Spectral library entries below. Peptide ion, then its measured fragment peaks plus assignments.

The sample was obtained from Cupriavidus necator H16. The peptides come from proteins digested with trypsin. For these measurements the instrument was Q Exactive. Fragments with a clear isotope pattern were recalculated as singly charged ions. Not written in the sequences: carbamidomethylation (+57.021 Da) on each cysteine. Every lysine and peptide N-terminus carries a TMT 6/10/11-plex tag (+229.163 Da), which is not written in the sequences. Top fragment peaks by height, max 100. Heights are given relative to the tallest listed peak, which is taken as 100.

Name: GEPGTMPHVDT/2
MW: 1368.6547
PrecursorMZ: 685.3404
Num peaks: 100
101.07 17
102.06 5 y1-H2O
104.05 29 imm M
110.07 28 imm H
112.09 6
113.11 3
120.08 8
136.08 11
141.10 6
143.12 4
155.08 3
155.13 4
158.09 4
159.11 4
166.06 7
167.06 5
169.10 6
169.14 3
172.11 16
173.09 4
173.15 16
175.12 13
186.15 9
187.11 4
188.16 4
193.10 3
200.10 8
207.13 36
212.10 4
225.04 5
230.17 100 intact tag
235.12 41
237.14 5
239.10 4
240.10 6
273.21 9
287.20 10 b1
301.21 10
301.25 6
303.23 3
317.20 8
325.15 5
329.24 8
331.22 10
334.19 7 int PHV
355.07 4
359.03 20
372.25 15
376.28 29
388.24 7 a2
400.28 20
416.24 31 b2
444.31 4
449.22 9 int PHVD
455.32 4
458.34 4
471.22 5 y4
471.35 4
473.33 8
483.32 5
485.33 4
486.33 12
499.35 20
502.32 3
513.36 3
530.35 4
558.35 4
568.27 7 y5
570.31 7 b4
588.32 6
592.35 4
596.36 7
624.31 9
627.33 5
643.36 13 a5
653.34 16
671.36 57 b5
687.39 5
758.37 4
774.40 23 a6
784.39 15 b6-H2O
802.40 78 b6
840.43 7
859.51 5
1008.52 15 a8
1036.51 27 b8
1057.58 4
1068.68 4
1107.59 4
1147.62 9
1196.65 14
1212.76 5
1214.66 14
1216.65 3
1250.61 5 b10
1303.75 23
1351.66 3
1351.77 21
1368.88 40
1369.78 51
Confidence in the match: high, 90%

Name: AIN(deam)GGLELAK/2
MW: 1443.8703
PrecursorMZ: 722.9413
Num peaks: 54
101.07 3
102.06 1 imm E
110.07 6
112.09 3
120.08 3
136.08 3
143.12 3
155.13 1
156.12 1
158.09 2
159.09 1
159.11 2
167.09 1
168.08 2
173.15 6
175.12 7
177.10 2
186.15 5
201.12 1
228.14 1 int GGL
229.17 1
230.17 45 intact tag
273.21 9 a1
301.21 19 b1
343.25 1
376.28 20 y1
386.30 4 a2
414.29 8 b2
447.31 10 y2
475.35 1
529.32 23 b3
560.40 7 y3
586.34 2 b4
643.37 5 b5
689.44 4 y4
728.45 4 a6
756.45 5 b6
857.50 2 a7
859.55 2 y6
885.49 12 b7
916.57 15 y7
998.57 6 b8
1021.61 2
1031.60 8 y8
1069.61 4 b9
1087.62 2
1144.68 5 y9
1215.72 3
1272.74 2
1287.76 3
1289.76 32
1426.88 3
1444.88 100 precursor
1641.83 2
Confidence in the match: very high, 99%

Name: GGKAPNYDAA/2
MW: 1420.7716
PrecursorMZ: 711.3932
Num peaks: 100
101.07 2
110.07 2
112.09 2
120.08 4
136.08 4 imm Y
138.06 2
143.12 2
145.06 2
145.10 18
147.11 2
155.08 2
155.12 2
156.12 3
157.13 4
159.08 2
161.09 2 y2
169.10 2
173.09 2
173.15 7
175.12 6
183.08 5
183.11 7
185.13 2
186.15 4
187.07 2
188.16 2
197.13 2
200.14 2
201.09 6
212.10 4
216.10 3
216.14 10
228.14 2
230.17 49 intact tag
244.13 15
272.13 2
273.21 2
284.13 2
287.19 3 b1
301.21 2
312.16 4
317.20 2
327.13 5
344.22 2 b2
345.14 3
351.24 4
358.23 2
373.17 13
376.28 13
383.19 2
443.80 2
444.21 3
463.31 6
464.27 2
490.20 2 int PNYD
520.33 20
546.36 9
582.35 2
588.27 5
589.40 6
606.38 5
617.39 17
640.33 2
649.37 11
650.28 2 y6
673.48 4 a3
675.88 5
693.38 5
701.47 3 b3
702.40 4 precursor-H2O++
720.41 16
735.42 2
744.52 11 a4
759.44 2
772.51 15 b4
828.49 4
833.50 9
944.53 3
955.61 6 a6
963.56 3
983.61 22 b6
1032.53 2
1106.58 14
1106.68 4
1118.67 18 a7
1146.67 9 b7
1163.58 2
1177.62 5
1189.71 5
1192.61 2
1244.67 3 b8-NH3
1248.66 2
1249.64 3
1261.70 86 b8
1266.67 27
1304.74 2 a9
1332.73 9 b9
1404.77 6
1419.79 5
1421.78 100 precursor
Confidence in the match: very high, 99%